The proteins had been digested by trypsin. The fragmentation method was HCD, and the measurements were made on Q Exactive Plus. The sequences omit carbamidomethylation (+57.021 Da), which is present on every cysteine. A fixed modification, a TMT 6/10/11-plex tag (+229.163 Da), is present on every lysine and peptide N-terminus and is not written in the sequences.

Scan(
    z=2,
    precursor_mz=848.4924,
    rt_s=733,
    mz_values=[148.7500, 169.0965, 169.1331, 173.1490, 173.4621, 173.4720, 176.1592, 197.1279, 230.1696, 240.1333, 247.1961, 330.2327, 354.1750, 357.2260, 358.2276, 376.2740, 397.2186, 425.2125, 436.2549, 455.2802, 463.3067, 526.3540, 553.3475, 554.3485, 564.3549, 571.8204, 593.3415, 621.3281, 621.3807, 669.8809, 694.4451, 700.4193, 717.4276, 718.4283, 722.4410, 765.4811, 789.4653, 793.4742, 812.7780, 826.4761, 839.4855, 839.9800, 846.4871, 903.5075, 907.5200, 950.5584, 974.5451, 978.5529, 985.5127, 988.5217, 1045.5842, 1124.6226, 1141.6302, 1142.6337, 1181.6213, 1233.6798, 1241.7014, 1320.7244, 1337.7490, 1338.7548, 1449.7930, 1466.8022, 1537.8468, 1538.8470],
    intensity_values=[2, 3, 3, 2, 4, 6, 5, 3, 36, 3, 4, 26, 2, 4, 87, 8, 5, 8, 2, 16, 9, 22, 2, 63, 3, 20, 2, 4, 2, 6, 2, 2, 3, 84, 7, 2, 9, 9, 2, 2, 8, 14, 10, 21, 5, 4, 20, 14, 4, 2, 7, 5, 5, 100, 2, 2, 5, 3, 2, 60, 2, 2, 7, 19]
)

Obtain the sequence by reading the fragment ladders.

The precursor m/z of 848.4924 at charge 2+ translates to a neutral mass of 1694.970 Da.

y-ion ladder, read starting at the C-terminus, from H2O plus a proton (19.018):
y1 376.2740: +357.2562 = K(+229.16)
y2 463.3067: +87.0327 = S
y3 564.3549: +101.0482 = T
y4 621.3807: +57.0258 = G
y5 718.4283: +97.0476 = P
y6 789.4653: +71.0370 = A
y7 846.4871: +57.0218 = G
y8 903.5075: +57.0204 = G
y9 974.5451: +71.0376 = A
y10 1045.5842: +71.0391 = A
y11 1142.6337: +97.0495 = P
y12 1241.7014: +99.0677 = V
y13 1338.7548: +97.0534 = P
Difference between MH+ and the last y ion: 357.22 = Q with the terminal +229.16

Stepping through the b ions from the N-terminus, beginning from a proton (1.007):
b1 358.2276: +357.2203 = Q with the terminal +229.16
b2 455.2802: +97.0526 = P
b3 554.3485: +99.0683 = V
b5 722.4410: +168.0925 = a gap that could be A + P
b6 793.4742: +71.0332 = A
b 907.5200: +114.0458 = perhaps N, or G + G
b 978.5529: +71.0329 = A
b 1233.6798: +255.1269 = an unassigned stretch
Spacing between the final b ion and MH+ minus water: 444.29 = a gap that could be K(+229.16) + S

Peptide match QPVPAAGGAPGTSK; calc. mass 1694.972 Da.

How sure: 99%
Interpreted peaks: 376.2740 y1 | 463.3067 y2 | 564.3549 y3 | 621.3807 y4 | 718.4283 y5 | 789.4653 y6 | 846.4871 y7 | 903.5075 y8 | 974.5451 y9 | 1045.5842 y10 | 1142.6337 y11 | 571.8204 y11++ | 1241.7014 y12 | 1338.7548 y13 | 669.8809 y13++ | 358.2276 b1 | 455.2802 b2 | 554.3485 b3 | 722.4410 b5 | 793.4742 b6 | 907.5200 b8 | 978.5529 b9 | 1233.6798 b12 | 700.4193 y5-H2O | 1124.6226 y11-H2O | 330.2327 a1 | 526.3540 a3 | 694.4451 a5 | 765.4811 a6 | 950.5584 a9 | 839.4855 p-H2O++ | 839.9800 p-NH3++ | 169.0965 int(PA) | 169.1331 int(PV-CO) | 197.1279 int(PV) | 240.1333 int(PAA) | 354.1750 int(PAAGG) | 425.2125 int(PAAGGA) | 436.2549 int(PVPAA) | 230.1696 tag ion